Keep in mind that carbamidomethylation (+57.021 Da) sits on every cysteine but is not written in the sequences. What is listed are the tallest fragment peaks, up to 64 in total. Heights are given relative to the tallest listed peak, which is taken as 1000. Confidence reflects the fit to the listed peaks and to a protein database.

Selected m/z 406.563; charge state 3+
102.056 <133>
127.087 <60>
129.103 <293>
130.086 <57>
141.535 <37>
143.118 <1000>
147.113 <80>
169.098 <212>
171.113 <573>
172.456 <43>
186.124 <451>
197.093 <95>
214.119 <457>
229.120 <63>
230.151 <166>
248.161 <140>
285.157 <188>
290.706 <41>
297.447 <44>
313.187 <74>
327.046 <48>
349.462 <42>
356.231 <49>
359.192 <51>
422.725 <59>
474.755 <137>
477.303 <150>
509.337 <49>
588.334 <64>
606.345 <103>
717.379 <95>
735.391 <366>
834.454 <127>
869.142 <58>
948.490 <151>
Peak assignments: y1 +K 147.113, y2 +T 248.161, y4 +TK 477.303, y5 +E 606.345, y6 +E 735.391, y7 +V 834.454, y8 +N 948.490, y8++ 474.755, b2 +VA 171.113, y1-H2O 129.103, y1-NH3 130.086, y2-H2O 230.151, y5-H2O 588.334, y6-H2O 717.379, y6-H2O++ 359.192, a2 143.118, int(VN-CO) 186.124, int(VN) 214.119, int(VE) 229.120, int(AVN) 285.157, int(VNV) 313.187, imm. E 102.056
Interpretation: VAVNVEETKTK
Chance of being right: 0.99
Molecular formula: C52H92N14O19; Calculated monoisotopic mass: 1216.6663 Da; Bonds covered: 8 of 10

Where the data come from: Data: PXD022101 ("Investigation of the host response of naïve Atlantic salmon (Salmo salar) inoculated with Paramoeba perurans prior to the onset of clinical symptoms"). The sample analysed here came from Salmo salar. Conditions of this sample: material: blood serum. Cleavage enzyme: trypsin. For these measurements the instrument was Q Exactive and fragmentation was done by HCD.